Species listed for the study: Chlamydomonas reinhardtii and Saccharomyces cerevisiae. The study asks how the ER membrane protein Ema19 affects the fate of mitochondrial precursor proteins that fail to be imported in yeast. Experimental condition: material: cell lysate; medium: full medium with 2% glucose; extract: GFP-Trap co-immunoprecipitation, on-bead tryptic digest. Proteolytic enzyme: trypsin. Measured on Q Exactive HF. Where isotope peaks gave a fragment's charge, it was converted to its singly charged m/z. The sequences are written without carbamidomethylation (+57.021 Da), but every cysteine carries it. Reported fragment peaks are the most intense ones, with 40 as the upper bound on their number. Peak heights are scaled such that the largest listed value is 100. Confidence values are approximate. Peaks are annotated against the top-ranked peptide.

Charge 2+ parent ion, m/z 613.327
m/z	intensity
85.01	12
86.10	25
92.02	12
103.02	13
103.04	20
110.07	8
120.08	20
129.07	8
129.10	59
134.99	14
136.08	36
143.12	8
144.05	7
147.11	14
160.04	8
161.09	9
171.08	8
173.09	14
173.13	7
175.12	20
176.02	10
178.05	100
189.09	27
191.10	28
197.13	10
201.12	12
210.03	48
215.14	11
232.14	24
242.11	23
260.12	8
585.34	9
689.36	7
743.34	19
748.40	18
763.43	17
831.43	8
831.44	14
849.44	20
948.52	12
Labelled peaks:
191.10: y2 +TA
585.34: b7
748.40: b8 +Y
849.44: b9 +T
948.52: b10 +V
173.09: y2-H2O
260.12: y3-H2O
831.43: b9-H2O
136.08: immonium Y
Putative peptide: KTVAGGAYTVSTA [90%]
Mods: none
Intensity explained: 21%
Cleavages seen: 5 of 12
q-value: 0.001
From protein: Large ribosomal subunit protein eL43A (RPL43A, P0CX25)
Residues: 62-74
Species: Saccharomyces cerevisiae
Measured neutral mass: 1224.639 Da